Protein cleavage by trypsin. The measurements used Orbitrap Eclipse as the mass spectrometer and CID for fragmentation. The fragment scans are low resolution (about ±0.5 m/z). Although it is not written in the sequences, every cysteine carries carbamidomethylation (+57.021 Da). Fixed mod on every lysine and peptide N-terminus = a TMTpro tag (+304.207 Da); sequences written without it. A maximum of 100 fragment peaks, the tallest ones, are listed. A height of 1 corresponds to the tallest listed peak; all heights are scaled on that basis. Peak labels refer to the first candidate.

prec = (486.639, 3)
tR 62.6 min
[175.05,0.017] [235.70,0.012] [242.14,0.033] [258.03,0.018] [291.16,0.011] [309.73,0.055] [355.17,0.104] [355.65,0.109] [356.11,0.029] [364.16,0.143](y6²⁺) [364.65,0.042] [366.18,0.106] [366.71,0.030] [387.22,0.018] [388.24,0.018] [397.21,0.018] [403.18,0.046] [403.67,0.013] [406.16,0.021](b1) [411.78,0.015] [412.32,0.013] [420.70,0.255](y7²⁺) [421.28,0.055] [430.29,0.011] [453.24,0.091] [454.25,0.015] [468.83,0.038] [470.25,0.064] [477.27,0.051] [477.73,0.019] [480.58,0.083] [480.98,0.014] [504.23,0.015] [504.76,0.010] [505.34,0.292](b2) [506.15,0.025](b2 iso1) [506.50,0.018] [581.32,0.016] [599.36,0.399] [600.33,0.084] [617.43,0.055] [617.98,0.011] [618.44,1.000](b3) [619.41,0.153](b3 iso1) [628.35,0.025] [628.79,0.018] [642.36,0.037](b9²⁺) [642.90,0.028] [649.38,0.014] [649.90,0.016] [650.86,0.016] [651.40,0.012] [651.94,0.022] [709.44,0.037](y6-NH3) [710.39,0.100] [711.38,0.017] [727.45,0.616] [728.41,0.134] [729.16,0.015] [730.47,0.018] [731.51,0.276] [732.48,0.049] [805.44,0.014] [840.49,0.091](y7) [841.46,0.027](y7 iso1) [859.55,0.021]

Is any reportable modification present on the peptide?
Negative.

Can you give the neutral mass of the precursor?
1456.895 Da; that is (m/z − 1.00728) times 3.

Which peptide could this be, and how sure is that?
1) TVLNVELPLR - probable, 95%

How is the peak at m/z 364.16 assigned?
At m/z 364.16 the ion is y6²⁺, which denotes the last 6 residues (VELPLR), charge 2+.

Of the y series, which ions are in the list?
y6 and y7.

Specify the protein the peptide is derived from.
Siderophore biosynthesis non-ribosomal peptide synthetase modules, Bacillibactin synthetase component F (KY5_3443c, A0A291Q9S9), residues 972 to 981.

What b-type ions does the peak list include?
b1, b2, b3 and b9.